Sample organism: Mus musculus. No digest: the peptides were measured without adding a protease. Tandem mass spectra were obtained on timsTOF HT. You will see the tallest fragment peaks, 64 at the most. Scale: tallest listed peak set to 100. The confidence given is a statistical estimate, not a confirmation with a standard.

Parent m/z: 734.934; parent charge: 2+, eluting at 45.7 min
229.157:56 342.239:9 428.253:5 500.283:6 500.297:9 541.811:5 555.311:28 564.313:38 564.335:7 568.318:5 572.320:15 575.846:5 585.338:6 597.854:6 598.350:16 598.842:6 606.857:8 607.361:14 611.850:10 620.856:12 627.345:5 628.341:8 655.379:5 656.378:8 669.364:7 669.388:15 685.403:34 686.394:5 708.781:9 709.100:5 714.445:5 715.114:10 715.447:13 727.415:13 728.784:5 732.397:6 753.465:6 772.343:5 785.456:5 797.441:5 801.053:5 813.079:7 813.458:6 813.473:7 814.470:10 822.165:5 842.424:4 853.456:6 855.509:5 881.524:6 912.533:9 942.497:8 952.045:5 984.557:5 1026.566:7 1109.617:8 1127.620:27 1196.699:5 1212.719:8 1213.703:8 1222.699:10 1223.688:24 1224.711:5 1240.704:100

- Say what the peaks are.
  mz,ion
1240.704,b12
229.157,y2
564.313,b11^2
685.403,b7
555.311,b11-H2O^2
1127.620,b11
1223.688,b12-NH3
572.320,b6
669.388,b13^2
620.856,b12^2
611.850,b12-H2O^2
1222.699,b12-H2O
342.239,y3
912.533,b9
1109.617,b11-H2O
656.378,int. PFALQV
1026.566,b10
813.458,b8
428.253,int. VNTL

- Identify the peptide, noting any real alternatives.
  GKAPFALQVNTLPL (confidence 0.99)

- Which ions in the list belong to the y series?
  y2 and y3.

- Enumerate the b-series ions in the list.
  b6, b7, b8, b9, b10, b11, b12 and b13.